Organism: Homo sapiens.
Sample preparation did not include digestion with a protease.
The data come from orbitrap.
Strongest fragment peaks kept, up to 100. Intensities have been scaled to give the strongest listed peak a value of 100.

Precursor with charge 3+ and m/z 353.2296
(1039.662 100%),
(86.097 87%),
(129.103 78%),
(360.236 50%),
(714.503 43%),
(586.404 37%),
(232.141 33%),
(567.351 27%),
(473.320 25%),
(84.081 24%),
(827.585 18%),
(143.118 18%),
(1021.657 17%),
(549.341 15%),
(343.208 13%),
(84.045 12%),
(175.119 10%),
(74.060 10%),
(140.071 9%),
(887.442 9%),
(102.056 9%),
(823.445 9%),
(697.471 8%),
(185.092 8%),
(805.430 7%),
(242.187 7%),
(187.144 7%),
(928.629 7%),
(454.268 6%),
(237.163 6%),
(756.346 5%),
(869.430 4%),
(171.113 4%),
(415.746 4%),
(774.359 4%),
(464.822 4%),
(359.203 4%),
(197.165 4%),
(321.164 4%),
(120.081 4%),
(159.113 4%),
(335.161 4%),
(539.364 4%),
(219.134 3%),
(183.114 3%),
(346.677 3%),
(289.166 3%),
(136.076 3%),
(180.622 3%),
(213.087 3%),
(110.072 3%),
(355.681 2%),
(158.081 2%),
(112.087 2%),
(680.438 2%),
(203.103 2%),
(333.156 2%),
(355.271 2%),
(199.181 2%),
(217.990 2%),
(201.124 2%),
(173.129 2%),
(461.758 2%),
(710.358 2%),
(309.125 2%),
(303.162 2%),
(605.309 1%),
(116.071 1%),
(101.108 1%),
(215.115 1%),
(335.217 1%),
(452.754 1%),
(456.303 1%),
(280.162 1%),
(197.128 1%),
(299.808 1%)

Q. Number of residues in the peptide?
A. Residue count: 9.

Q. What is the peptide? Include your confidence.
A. ETIKLLKGR - very high, 99%

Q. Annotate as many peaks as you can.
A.
imm. T	74.06
imm. E-18	84.05
imm. K-17	84.08
imm. L/I	86.10
imm. K	101.11
a1	102.06
imm. R-17	112.09
y1	175.12
y3^2+	180.62
a2	203.10
b2-18	213.09
y2-17	215.12
y2	232.14
y4^2+	237.16
IK internal	242.19
y3-17	343.21
IKL internal	355.27
y3	360.24
b4-18	454.27
y8-17^2+	456.30
y8^2+	464.82
y4	473.32
b5-18	567.35
y5	586.40
b6-18	680.44
y6-17	697.47
y6	714.50
y7	827.59
y8	928.63

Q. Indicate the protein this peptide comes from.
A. ATP-dependent RNA helicase DDX50 (DDX50, Q9BQ39), residues 147 to 155 (shared; other genes: 1).

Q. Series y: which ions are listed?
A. y1, y2, y3, y4, y5, y6, y7 and y8.